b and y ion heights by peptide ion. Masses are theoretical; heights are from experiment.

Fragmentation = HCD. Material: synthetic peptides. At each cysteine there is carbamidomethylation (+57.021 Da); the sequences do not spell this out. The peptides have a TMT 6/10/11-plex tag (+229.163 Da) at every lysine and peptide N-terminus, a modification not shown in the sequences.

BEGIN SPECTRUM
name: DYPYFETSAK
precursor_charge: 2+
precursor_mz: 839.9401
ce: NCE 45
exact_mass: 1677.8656
345.20[1000] b1
376.28[170] y1
447.31[80] y2
508.26[210] b2
534.34[80] y3
605.31[80] b3
635.39[60] y4
764.44[30] y5
768.38[60] b4
911.50[20] y6
915.45[20] b5
1044.49[10] b6
1171.62[20] y8
END SPECTRUM

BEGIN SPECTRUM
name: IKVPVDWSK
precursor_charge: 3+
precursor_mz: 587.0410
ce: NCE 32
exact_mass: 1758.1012
343.25[50] b1
350.76[170] b2++
376.28[70] y1
400.29[580] b3++
448.82[30] b4++
463.31[150] y2
480.77[40] y6++
498.35[250] b5++
555.87[1000] b6++
648.91[50] b7++
649.39[540] y3
692.42[30] b8++
700.51[30] b2
708.93[110] y8++
764.41[230] y4
799.58[70] b3
863.48[40] y5
960.54[350] y6
1059.60[30] y7
1110.73[40] b6
END SPECTRUM

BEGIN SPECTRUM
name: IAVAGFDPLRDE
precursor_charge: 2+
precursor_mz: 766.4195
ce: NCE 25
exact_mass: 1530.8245
343.25[60] b1
414.29[50] b2
513.36[60] b3
584.40[40] b4
629.33[1000] y5
635.38[60] b10++
641.42[10] b5
692.89[150] b11++
744.35[10] y6
903.51[750] b7
948.44[20] y8
1019.48[20] y9
1118.55[20] y10
1189.58[20] y11
END SPECTRUM

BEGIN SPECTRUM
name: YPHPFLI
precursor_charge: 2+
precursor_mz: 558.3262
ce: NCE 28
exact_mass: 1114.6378
245.19[70] y2
362.70[130] b4++
392.25[10] y3
393.23[140] b1
436.24[840] b5++
489.31[220] y4
492.78[520] b6++
627.35[1000] b3
723.42[10] y6
871.47[20] b5
END SPECTRUM